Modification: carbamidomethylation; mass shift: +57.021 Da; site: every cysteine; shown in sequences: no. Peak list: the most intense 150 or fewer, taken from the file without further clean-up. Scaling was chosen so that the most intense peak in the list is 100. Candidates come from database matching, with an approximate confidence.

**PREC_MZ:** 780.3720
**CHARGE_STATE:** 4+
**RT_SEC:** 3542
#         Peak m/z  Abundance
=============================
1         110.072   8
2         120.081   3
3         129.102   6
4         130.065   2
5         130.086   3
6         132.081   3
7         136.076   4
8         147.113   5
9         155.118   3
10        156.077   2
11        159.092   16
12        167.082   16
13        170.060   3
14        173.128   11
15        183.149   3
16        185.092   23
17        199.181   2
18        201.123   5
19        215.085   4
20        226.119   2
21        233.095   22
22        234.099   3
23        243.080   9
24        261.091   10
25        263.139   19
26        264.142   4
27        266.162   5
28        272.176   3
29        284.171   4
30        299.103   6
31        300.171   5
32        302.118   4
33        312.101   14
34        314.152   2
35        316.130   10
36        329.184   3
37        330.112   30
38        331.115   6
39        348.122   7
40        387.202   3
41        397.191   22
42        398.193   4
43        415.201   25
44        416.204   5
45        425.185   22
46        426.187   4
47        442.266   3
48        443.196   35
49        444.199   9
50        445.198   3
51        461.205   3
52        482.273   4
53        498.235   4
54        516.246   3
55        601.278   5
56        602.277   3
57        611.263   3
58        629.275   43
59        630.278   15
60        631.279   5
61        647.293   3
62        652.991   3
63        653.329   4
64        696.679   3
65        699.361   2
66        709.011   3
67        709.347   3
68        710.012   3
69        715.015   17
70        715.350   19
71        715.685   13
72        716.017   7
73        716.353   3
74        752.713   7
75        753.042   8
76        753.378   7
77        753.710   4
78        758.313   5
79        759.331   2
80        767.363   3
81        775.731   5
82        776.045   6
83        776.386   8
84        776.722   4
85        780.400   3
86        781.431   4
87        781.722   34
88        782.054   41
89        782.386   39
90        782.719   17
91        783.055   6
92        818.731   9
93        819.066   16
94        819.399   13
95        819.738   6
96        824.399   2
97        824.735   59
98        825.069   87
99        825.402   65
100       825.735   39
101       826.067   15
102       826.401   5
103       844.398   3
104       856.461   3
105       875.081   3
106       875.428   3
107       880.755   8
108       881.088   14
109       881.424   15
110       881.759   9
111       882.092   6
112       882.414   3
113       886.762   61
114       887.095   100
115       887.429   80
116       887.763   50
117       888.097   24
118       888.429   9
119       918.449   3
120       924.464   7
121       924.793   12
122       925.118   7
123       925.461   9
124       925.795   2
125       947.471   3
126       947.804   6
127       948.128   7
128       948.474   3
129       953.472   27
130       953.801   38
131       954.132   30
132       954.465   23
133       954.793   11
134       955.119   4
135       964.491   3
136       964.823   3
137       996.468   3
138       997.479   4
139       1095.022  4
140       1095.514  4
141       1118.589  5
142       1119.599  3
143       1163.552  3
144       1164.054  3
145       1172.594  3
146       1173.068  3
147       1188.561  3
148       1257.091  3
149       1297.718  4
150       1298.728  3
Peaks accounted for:
- 159.092: W immonium
- 173.128: internal SL-CO
- 201.123: internal SL
- 226.119: internal PQ
- 233.095: a2
- 234.099: a2 13C
- 243.080: b2-H2O
- 261.091: b2
- 272.176: internal LW-CO
- 300.171: internal LW
- 316.130: internal WE
- 330.112: b3-H2O
- 331.115: b3-H2O 13C
- 348.122: b3
- 443.196: b4-H2O
- 444.199: b4-H2O 13C
- 461.205: b4
- 516.246: internal SLWE
- 629.275: b5-H2O
- 630.278: b5-H2O 13C
- 631.279: b5-H2O 13C2
- 647.293: b5
- 652.991: y15^3
- 653.329: y15^3 13C
- 715.015: y17^3
- 715.350: y23^4
- 752.713: y18^3
- 753.042: y18^3 13C
- 753.378: internal PRSEWP
- 758.313: b6-H2O
- 824.735: y20^3
- 825.069: y20^3 13C
- 825.402: y20^3 13C2
- 825.735: y20^3 13C3
- 886.762: y21^3
- 887.095: y21^3 13C
- 887.429: y21^3 13C2
- 887.763: y21^3 13C3
- 924.464: y22^3
- 924.793: y22^3 13C
- 953.472: y23^3
- 953.801: y23^3 13C
- 954.132: y23^3 13C2
- 954.465: y23^3 13C3
- 996.468: b16^2
- 1163.552: y19-NH3^2
- 1164.054: y19-NH3^2 13C
- 1188.561: b19-H2O^2
Peptide matches:
1. EMSLWESLGESWM[+15.9949]RPRSEWPREPQV	0.90
Formula: C137H204N38O42S2 | Calculated monoisotopic mass: 3117.4437 Da | Explained intensity: 58% | Cleavages seen: 8 of 24 | Protein match: Epidermal growth factor receptor kinase substrate 8-like protein 2 (EPS8L2, Q9H6S3) | Residues: 388-412 | Taxon: Homo sapiens

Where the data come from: This sample is of Homo sapiens origin. These are HCD spectra.